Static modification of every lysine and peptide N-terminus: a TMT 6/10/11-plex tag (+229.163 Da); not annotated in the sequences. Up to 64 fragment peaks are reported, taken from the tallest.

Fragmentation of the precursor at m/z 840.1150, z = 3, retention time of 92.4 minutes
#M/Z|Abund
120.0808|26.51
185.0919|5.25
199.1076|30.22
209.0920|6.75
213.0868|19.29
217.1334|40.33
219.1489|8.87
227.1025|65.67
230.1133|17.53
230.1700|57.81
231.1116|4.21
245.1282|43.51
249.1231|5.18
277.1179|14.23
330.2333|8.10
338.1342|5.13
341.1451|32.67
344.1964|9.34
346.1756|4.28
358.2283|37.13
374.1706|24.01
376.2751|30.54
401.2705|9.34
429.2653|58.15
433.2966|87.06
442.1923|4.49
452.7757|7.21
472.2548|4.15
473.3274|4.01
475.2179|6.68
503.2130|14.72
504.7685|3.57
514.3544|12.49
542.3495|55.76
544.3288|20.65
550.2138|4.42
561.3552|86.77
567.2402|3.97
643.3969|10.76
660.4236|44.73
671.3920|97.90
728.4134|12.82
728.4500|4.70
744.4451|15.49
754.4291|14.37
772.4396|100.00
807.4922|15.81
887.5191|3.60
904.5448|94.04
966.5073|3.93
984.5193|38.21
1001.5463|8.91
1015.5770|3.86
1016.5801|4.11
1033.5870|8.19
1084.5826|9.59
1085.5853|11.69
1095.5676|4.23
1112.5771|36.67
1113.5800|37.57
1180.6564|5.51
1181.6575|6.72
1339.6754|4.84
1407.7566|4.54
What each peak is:
y1: 376.2751
y2: 433.2966
y3: 561.3552
y4: 660.4236
y5: 807.4922
y6: 904.5448
y6++: 452.7757
y7: 1033.5870
y8: 1180.6564
b1: 358.2283
b2: 429.2653
b3: 542.3495
b4: 671.3920
b5: 772.4396
b7: 984.5193
b8: 1112.5771
y3-NH3: 544.3288
y4-NH3: 643.3969
y6-NH3: 887.5191
y7-H2O: 1015.5770
b5-H2O: 754.4291
b7-H2O: 966.5073
a1: 330.2333
a2: 401.2705
a3: 514.3544
a5: 744.4451
a8: 1084.5826
int. PD-CO: 185.0919
int. TP: 199.1076
int. PE-H2O: 209.0920
int. PD: 213.0868
int. PF-CO: 217.1334
int. PE: 227.1025
int. PF: 245.1282
int. EF-CO: 249.1231
int. EF: 277.1179
int. PDQ: 341.1451
int. PFV: 344.1964
int. PEF: 374.1706
int. TPDQ: 442.1923
int. PFVQ: 472.2548
int. PEFE: 503.2130
int. PDQPE: 567.2402
immonium F: 120.0808
tag ion: 230.1700
y7-H2O M+1: 1016.5801
a8 M+1: 1085.5853
b8 M+1: 1113.5800
y8 M+1: 1181.6575
Peptide: QAIETPDQPEFEPFVQGK
Confidence: very strong, 99%
Elemental formula: C109[13C]8H178N24[15N]2O35; Error: +3.0 ppm; Matched intensity: 93%; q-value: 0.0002; Measured neutral mass: 2517.323 Da; Order taken from the database: P6-D7, P9-E10

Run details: The sample comes from Drosophila melanogaster. The protease here was trypsin. Spectra were recorded on Orbitrap Fusion using HCD fragmentation.